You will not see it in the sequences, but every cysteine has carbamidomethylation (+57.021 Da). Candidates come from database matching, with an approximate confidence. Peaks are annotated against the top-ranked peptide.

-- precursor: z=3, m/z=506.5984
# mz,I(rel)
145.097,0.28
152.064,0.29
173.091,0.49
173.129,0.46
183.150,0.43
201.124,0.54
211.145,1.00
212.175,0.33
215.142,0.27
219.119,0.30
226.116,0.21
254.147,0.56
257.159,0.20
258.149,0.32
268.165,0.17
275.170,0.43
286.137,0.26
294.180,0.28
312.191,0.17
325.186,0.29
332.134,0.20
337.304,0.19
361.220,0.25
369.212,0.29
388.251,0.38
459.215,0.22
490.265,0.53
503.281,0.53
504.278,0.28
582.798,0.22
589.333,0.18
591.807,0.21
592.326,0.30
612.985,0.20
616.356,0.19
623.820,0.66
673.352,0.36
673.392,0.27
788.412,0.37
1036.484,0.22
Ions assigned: 211.145 -> internal PL | 623.820 -> y11(2+) | 254.147 -> b3-H2O | 201.124 -> internal TV | 503.281 -> y4 | 173.091 -> b2 | 173.129 -> internal TV-CO | 183.150 -> internal PL-CO | 275.170 -> y2 | 388.251 -> y3 | 788.412 -> y7 | 673.352 -> y12(2+) | 369.212 -> b4 | 294.180 -> internal PLT-H2O | 145.097 -> a2 | 673.392 -> y6 | 286.137 -> internal DGL | 459.215 -> y8-H2O(2+) | 1036.484 -> y9 | 257.159 -> y2-H2O | 616.356 -> y5 | 312.191 -> internal PLT
Candidate sequences:
1) ATVPLTM(ox)DGLDLQK (confidence 0.99)
Modified residues: oxidation on M7
Calculated monoisotopic mass: 1516.7807 Da
Precursor mass error: -4.8 ppm
Share of listed intensity explained: 64%
Observed mass: 1516.773 Da
Order not fixed by the main ion series: A1-T2, T6-M7, Q13-K14

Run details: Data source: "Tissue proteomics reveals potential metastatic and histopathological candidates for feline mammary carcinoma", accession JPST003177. Proteolytic enzyme: trypsin.